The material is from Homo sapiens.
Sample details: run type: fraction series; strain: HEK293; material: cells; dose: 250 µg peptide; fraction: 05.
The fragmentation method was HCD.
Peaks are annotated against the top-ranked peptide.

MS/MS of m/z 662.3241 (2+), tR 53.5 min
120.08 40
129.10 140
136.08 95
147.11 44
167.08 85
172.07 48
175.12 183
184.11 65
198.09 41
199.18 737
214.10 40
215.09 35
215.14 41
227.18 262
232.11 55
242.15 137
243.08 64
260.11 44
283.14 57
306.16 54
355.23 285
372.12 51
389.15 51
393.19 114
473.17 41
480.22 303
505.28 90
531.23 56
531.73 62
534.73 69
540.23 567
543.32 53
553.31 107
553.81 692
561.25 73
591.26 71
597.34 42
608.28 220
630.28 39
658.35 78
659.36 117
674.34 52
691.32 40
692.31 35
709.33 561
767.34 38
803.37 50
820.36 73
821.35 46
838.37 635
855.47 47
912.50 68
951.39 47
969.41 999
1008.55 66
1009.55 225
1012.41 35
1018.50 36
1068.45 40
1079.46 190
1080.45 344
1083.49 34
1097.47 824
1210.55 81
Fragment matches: y1 = 175.12; a2 = 199.18; b2 = 227.18; internal-QM-CO = 232.11; internal-IQ = 242.15; internal-QM = 260.11; y2 = 306.16; b3 = 355.23; internal-QME = 389.15; y3 = 393.19; y4 = 480.22; y9-H2O^2 = 540.23; y5-NH3 = 591.26; y5 = 608.28; y6-H2O = 691.32; y6 = 709.33; y7-H2O = 820.36; y7-NH3 = 821.35; y7 = 838.37; y8 = 969.41; y9-H2O = 1079.46; y9-NH3 = 1080.45; y9 = 1097.47; y10 = 1210.55
Putative peptide: IIQMETQSSMR, 0.99
Modifications: none
Calculated monoisotopic mass: 1322.6323 Da
Intensity explained: 69%
Observed mass: 1322.634 Da
Stretches of unproven order: none